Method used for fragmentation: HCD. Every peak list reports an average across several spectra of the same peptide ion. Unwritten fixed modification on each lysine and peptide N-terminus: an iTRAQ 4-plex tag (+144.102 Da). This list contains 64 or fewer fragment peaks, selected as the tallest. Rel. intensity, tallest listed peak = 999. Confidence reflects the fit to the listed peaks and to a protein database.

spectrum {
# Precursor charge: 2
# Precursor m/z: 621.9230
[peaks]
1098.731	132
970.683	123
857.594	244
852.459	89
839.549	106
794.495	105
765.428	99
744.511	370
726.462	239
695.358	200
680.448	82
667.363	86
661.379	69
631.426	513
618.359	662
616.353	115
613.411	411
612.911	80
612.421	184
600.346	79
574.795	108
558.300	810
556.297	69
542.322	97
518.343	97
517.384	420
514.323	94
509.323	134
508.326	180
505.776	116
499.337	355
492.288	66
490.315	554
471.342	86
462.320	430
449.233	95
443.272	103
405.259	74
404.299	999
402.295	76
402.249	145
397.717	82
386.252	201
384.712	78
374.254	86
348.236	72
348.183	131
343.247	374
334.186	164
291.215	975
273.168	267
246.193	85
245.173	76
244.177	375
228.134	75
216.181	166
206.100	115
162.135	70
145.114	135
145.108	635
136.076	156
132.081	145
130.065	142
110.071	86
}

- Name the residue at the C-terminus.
  K = lysine.

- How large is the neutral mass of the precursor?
  1241.831 Da = 2 × (m/z − 1.00728).

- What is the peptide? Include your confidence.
  QIILNILK, almost certain, 99%

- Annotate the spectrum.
  291.215 -> y1; 404.299 -> y2; 517.384 -> y3; 631.426 -> y4; 744.511 -> y5; 857.594 -> y6; 970.683 -> y7; 273.168 -> b1; 386.252 -> b2; 499.337 -> b3; 612.421 -> b4; 726.462 -> b5; 839.549 -> b6; 245.173 -> a1; 471.342 -> a3; 613.411 -> precursor-NH3++; 228.134 -> int. LN; 145.108 -> intact tag

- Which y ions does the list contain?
  y1, y2, y3, y4, y5, y6 and y7.

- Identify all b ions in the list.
  b1, b2, b3, b4, b5 and b6.